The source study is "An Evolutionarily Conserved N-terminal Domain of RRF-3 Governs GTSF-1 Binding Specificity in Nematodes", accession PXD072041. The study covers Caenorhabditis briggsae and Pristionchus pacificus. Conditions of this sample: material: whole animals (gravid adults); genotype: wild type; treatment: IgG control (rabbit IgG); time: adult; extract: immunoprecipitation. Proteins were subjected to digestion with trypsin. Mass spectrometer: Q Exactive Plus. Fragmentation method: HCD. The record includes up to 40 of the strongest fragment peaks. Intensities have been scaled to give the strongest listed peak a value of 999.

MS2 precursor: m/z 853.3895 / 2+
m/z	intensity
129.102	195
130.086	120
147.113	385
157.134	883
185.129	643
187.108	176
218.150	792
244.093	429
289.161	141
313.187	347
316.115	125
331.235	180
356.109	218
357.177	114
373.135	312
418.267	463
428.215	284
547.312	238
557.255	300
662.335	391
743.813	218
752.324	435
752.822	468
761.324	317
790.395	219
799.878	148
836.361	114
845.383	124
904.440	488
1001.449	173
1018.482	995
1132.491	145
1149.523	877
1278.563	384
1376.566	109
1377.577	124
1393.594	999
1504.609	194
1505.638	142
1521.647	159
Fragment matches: 129.102: y1-H2O, 130.086: y1-NH3, 147.113: y1, 157.134: a2, 185.129: b2, 218.150: y2, 244.093: QD internal, 313.187: b3, 331.235: y3, 357.177: LQD internal, 373.135: QDE internal, 418.267: y4, 428.215: b4, 547.312: y5, 557.255: b5, 662.335: y6, 752.324: y13-H2O^2+, 752.822: y13-NH3^2+, 761.324: y13^2+, 790.395: y7, 904.440: y8, 1001.449: y9-NH3, 1018.482: y9, 1132.491: y10-NH3, 1149.523: y10, 1278.563: y11, 1376.566: y12-NH3, 1377.577: y12-NH3 isotope, 1393.594: y12, 1521.647: y13
Putative IDs: {"ALQDEMNNQDESIAK": 0.99}
Formula: C68H112N20O29S
Theoretical neutral mass: 1704.7625 Da
Bond coverage: 13 of 14
Taxon: Pristionchus pacificus
Neutral mass: 1704.764 Da